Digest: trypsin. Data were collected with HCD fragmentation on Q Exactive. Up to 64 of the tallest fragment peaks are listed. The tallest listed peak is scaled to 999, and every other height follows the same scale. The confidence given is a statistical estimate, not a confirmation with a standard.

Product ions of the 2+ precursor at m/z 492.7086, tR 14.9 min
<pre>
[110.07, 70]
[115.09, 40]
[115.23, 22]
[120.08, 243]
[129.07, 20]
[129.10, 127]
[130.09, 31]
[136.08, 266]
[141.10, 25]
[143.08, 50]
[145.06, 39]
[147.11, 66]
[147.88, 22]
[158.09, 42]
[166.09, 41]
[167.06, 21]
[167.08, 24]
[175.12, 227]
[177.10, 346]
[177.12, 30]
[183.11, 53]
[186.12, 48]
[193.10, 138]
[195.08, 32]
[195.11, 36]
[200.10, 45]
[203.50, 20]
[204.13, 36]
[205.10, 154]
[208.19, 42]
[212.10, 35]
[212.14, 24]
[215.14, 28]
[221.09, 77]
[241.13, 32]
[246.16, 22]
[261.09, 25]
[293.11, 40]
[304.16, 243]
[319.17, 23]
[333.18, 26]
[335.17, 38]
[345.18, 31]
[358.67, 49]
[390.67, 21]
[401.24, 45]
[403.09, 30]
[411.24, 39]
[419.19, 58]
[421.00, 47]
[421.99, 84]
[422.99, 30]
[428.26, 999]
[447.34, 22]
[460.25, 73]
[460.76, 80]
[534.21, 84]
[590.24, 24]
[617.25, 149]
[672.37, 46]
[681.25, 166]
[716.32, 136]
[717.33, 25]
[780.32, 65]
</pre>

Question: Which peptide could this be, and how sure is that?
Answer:
- GFVM(+15.99)DDER | secure, 99%

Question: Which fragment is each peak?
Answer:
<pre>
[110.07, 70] ?
[115.09, 40] ?
[115.23, 22] ?
[120.08, 243] F immonium
[129.07, 20] ?
[129.10, 127] ?
[130.09, 31] ?
[136.08, 266] ?
[141.10, 25] ?
[143.08, 50] ?
[145.06, 39] ?
[147.11, 66] ?
[147.88, 22] ?
[158.09, 42] y1-NH3
[166.09, 41] ?
[167.06, 21] ?
[167.08, 24] ?
[175.12, 227] y1
[177.10, 346] a2
[177.12, 30] ?
[183.11, 53] ?
[186.12, 48] ?
[193.10, 138] ?
[195.08, 32] ?
[195.11, 36] ?
[200.10, 45] ?
[203.50, 20] ?
[204.13, 36] ?
[205.10, 154] b2
[208.19, 42] ?
[212.10, 35] ?
[212.14, 24] ?
[215.14, 28] ?
[221.09, 77] ?
[241.13, 32] ?
[246.16, 22] ?
[261.09, 25] ?
[293.11, 40] ?
[304.16, 243] b3
[319.17, 23] ?
[333.18, 26] ?
[335.17, 38] ?
[345.18, 31] ?
[358.67, 49] y6-CH4SO(2+)
[390.67, 21] y6(2+)
[401.24, 45] ?
[403.09, 30] ?
[411.24, 39] ?
[419.19, 58] y3
[421.00, 47] ?
[421.99, 84] ?
[422.99, 30] ?
[428.26, 999] ?
[447.34, 22] ?
[460.25, 73] ?
[460.76, 80] ?
[534.21, 84] y4
[590.24, 24] ?
[617.25, 149] y5-CH4SO
[672.37, 46] ?
[681.25, 166] b6
[716.32, 136] y6-CH4SO
[717.33, 25] ?
[780.32, 65] y6
</pre>